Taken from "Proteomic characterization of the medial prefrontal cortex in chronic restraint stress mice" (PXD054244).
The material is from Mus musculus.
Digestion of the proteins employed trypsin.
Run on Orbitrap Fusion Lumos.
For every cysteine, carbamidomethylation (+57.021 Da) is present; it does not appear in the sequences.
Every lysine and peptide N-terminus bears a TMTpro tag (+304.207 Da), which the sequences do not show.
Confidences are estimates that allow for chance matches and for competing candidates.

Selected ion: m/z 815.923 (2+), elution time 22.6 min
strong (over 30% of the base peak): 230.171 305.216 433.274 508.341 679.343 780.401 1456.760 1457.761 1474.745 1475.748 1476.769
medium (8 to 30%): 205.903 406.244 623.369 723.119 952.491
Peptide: QMDTNNDGK
How sure: very strong
Mods: only the fixed ones; Molecular formula: C54[13C]14H113N15[15N]4O24S; Share of listed intensity explained: 49%; Bonds covered: 5 of 8; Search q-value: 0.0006; Order taken from the database: M2-D3, G8-K9
Assigned peaks:
- whole tag, 305.216
- b(1), 433.274
- y(2), 508.341
- y(3), 623.369
- b(3), 679.343
- b(4), 780.401
- y(6), 952.491